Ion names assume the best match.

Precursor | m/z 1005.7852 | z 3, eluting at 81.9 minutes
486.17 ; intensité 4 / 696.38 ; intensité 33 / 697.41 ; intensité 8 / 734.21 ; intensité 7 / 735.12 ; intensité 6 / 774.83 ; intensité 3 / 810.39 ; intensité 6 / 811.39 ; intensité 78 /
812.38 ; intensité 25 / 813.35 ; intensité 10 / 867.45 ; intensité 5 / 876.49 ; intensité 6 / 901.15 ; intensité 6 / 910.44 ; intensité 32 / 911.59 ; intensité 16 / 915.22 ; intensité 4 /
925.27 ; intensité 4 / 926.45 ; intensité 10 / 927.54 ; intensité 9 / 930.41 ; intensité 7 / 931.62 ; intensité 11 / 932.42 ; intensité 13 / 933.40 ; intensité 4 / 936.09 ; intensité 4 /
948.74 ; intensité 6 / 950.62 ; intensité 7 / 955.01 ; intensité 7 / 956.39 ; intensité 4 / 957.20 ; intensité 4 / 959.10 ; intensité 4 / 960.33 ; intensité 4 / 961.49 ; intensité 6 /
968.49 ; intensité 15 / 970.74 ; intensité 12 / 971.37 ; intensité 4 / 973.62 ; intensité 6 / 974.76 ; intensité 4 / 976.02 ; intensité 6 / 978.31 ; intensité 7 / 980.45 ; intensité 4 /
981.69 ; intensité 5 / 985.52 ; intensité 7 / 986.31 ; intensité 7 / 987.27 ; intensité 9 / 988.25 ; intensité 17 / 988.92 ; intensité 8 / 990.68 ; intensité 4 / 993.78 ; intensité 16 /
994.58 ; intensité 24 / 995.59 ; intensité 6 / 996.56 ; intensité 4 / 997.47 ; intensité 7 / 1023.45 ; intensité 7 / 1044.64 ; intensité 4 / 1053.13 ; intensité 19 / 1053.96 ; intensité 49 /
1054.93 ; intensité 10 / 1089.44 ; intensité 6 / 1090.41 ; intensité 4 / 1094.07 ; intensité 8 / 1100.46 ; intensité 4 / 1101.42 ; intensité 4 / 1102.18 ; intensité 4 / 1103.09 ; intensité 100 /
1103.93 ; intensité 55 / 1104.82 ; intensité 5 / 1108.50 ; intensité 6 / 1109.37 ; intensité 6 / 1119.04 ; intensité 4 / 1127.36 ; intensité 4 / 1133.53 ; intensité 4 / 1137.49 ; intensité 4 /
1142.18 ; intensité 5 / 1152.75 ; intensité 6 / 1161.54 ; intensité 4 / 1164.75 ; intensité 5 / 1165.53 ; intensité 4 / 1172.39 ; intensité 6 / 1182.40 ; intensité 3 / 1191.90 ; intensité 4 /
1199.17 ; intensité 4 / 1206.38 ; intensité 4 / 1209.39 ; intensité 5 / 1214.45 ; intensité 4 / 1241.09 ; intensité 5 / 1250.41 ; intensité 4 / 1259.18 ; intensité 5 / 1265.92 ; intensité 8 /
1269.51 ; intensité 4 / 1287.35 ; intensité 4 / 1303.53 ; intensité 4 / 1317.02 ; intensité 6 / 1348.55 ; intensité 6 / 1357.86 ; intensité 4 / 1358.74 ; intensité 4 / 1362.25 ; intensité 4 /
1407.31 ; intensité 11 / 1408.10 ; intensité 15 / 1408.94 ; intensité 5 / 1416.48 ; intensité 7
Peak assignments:
486.17  y4
696.38  y6
811.39  y7
910.44  y8
1152.75  y10
734.21  b7
1089.44  b10
1053.13  b18²⁺
1103.09  b19²⁺
1094.07  b19-H2O²⁺
1407.31  b25-H2O²⁺
932.42  b16²⁺ or a9
697.41  y6 13C
812.38  y7 13C
911.59  y8 13C
1090.41  b10 13C
ID: MLTESGDPEEEEEEEEELVDPLTTVR(+10.01) [0.90]
Modifications: a heavy SILAC label on R26
Theoretical neutral mass: 3014.3313 Da
Mass error: +0.8 ppm
Matched intensity: 38%
Neutral mass: 3014.334 Da

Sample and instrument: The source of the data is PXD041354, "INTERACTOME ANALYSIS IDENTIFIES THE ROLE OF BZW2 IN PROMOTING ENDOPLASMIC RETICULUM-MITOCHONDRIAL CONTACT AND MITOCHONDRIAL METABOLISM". Taxon: Homo sapiens. The protease here was trypsin. Instrument: Orbitrap Fusion (fragmentation by CID). Low-resolution MS/MS; allow 0.5 m/z on fragment masses.